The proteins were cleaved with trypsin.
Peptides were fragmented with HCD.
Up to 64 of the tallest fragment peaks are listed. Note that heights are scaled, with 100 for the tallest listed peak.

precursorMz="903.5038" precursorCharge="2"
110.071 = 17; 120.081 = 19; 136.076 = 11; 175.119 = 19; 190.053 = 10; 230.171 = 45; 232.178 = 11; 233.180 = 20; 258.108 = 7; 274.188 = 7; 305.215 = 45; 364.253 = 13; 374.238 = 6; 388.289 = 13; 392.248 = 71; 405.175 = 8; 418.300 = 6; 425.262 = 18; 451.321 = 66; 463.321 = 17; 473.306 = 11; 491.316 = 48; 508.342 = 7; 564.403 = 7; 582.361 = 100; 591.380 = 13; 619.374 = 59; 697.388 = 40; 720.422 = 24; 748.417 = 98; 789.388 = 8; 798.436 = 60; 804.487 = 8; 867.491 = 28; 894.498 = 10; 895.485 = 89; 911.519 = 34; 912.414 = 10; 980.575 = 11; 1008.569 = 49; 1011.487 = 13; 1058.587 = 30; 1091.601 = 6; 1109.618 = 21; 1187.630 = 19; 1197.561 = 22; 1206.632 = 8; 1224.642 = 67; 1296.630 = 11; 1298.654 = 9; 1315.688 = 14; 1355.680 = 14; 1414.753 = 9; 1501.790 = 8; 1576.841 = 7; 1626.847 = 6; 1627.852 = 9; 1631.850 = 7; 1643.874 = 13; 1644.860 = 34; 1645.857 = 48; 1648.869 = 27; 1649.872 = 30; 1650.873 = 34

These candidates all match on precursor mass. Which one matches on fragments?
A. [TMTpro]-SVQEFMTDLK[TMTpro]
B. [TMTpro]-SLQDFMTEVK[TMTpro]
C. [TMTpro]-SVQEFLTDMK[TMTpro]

Choice C ([TMTpro]-SVQEFLTDMK[TMTpro]). A count of matched b and y ions gives 13 for A, 8 for B and 18 for C.

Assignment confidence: 99%
Peaks accounted for: y1 (451.321) | y2 (582.361) | y3 (697.388) | y4 (798.436) | y5 (911.519) | y6 (1058.587) | y7 (1187.630) | y8 (1315.688) | y9 (1414.753) | b1 (392.248) | b2 (491.316) | b3 (619.374) | b4 (748.417) | b5 (895.485) | b6 (1008.569) | b7 (1109.618) | b8 (1224.642) | b9 (1355.680) | y8-NH3 (1298.654) | b2-H2O (473.306) | b7-H2O (1091.601) | b8-H2O (1206.632) | a1 (364.253) | a2 (463.321) | a3 (591.380) | a4 (720.422) | a5 (867.491) | a6 (980.575) | p-H2O++ (894.498) | int. QE (258.108) | int. QEF (405.175) | F immonium (120.081) | intact tag (305.215)